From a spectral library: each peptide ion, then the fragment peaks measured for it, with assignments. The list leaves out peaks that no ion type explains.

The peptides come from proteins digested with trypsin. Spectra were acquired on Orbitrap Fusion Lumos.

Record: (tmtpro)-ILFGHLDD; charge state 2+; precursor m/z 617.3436
110.07 = 51 "immonium H"; 201.12 = 2 "internal LD-CO"; 223.15 = 2 "internal HL-CO"; 229.12 = 3 "internal LD"; 249.07 = 3 "y2"; 251.15 = 5 "internal HL";
305.21 = 6 "cleaved tag"; 308.17 = 2 "internal GHL"; 342.16 = 2 "internal FGH"; 362.15 = 2 "y3"; 366.18 = 3 "internal HLD"; 390.30 = 12 "a1";
418.30 = 31 "b1"; 423.20 = 3 "internal GHLD"; 436.77 = 28 "b5^2"; 455.24 = 3 "internal LFGH"; 499.21 = 6 "y4"; 503.39 = 2 "a2";
531.38 = 27 "b2"; 538.22 = 2 "y5-H2O"; 550.82 = 11 "b7^2"; 556.24 = 3 "y5"; 608.34 = 2 "parent-H2O^2"; 650.45 = 5 "a3";
678.45 = 22 "b3"; 703.30 = 3 "y6"; 707.48 = 1 "a4"; 735.47 = 100 "b4"; 816.39 = 2 "y7"; 844.54 = 3 "a5";
872.53 = 4 "b5"
Match probability: 99%

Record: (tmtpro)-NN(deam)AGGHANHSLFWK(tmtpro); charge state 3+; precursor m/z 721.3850
305.21 = 26 "cleaved tag"; 419.26 = 19 "b1"; 428.72 = 37 "b6^2"; 451.32 = 96 "y1"; 464.23 = 24 "b7^2"; 521.25 = 56 "b8^2";
534.29 = 63 "b2"; 581.27 = 17 "b9-NH3^2"; 589.78 = 32 "b9^2"; 624.30 = 54 "b10-H2O^2"; 633.30 = 34 "b10^2"; 633.80 = 34 "b10^2+i";
637.40 = 100 "y2"; 681.33 = 13 "b11-NH3^2"; 715.71 = 37 "parent-NH3^3"; 719.37 = 33 "b5"; 784.47 = 56 "y3"; 856.42 = 24 "b6";
897.55 = 37 "y4"; 927.45 = 13 "b7"; 984.58 = 26 "y5"; 1041.50 = 26 "b8"
Match probability: 95%

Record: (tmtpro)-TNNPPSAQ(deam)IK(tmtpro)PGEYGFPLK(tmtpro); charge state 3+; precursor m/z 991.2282
305.21 = 27 "cleaved tag"; 406.26 = 23 "b1"; 451.32 = 41 "y1"; 520.30 = 14 "b2"; 606.35 = 25 "a3"; 634.35 = 96 "b3";
661.46 = 100 "y3"; 731.40 = 16 "b4"; 808.52 = 14 "y4"; 830.98 = 75 "b10^2"; 865.55 = 21 "y5"; 872.52 = 17 "y10^2";
985.55 = 25 "parent-NH3^3"; 986.53 = 15 "b7"; 1028.61 = 24 "y6"; 1115.57 = 15 "b8"; 1121.15 = 14 "y15^2"; 1156.12 = 10 "b16^2";
1169.68 = 47 "y16^2"; 1228.66 = 16 "b9"; 1311.73 = 67 "y9"; 1660.97 = 11 "b10"
Match probability: 99%